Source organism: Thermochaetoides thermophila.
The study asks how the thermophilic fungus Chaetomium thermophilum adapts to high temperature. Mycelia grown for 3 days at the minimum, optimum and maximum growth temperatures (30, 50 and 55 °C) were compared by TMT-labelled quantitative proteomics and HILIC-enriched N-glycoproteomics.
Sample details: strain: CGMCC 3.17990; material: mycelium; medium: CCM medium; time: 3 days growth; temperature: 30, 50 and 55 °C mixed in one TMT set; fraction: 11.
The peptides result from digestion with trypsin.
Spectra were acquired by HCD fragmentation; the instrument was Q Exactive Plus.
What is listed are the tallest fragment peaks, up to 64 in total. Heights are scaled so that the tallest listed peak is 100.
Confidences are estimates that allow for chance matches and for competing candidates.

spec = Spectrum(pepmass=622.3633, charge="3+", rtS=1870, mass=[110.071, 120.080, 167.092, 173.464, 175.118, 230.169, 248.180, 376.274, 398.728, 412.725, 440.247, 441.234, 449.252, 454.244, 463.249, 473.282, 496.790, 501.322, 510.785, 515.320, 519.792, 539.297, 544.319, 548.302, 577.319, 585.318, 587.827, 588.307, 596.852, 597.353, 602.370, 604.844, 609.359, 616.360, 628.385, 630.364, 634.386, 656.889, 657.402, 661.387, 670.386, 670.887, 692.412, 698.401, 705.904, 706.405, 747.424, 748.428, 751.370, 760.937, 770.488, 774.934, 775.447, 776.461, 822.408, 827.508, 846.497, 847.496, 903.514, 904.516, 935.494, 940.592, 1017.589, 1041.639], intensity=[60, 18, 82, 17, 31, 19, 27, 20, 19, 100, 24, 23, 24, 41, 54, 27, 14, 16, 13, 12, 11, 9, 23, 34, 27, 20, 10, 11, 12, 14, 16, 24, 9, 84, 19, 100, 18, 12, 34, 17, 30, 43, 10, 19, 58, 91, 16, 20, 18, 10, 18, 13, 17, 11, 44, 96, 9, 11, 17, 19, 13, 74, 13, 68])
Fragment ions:
y1: 175.12
y5: 544.32
y6: 657.40
y7: 770.49
y8: 827.51
y9: 940.59
y10: 1041.64
b3: 501.32
b4: 630.36
b5^2: 412.73
b6^2: 463.25
b7^2: 519.79
b8^2: 548.30
b9^2: 604.84
b10^2: 661.39
y11-18^2: 609.36
b6-18^2: 454.24
b7-18^2: 510.79
b8-18^2: 539.30
a4: 602.37
parent-18^3: 616.36
imm H: 110.07
tag ion: 230.17
Match: (tmt)-TVAEH(cam)TLGLLLNAAR (confidence 90%)
PTMs: a TMT 6/10/11-plex tag on the N-terminus and carbamidomethylation on H5 | Backbone bonds with an ion: 9 of 14 | Protein match: D-isomer specific 2-hydroxyacid dehydrogenase NAD-binding domain-containing protein (CTHT_0064520, G0SEP8) | Organism: Chaetomium thermophilum | Measured neutral mass: 1864.068 Da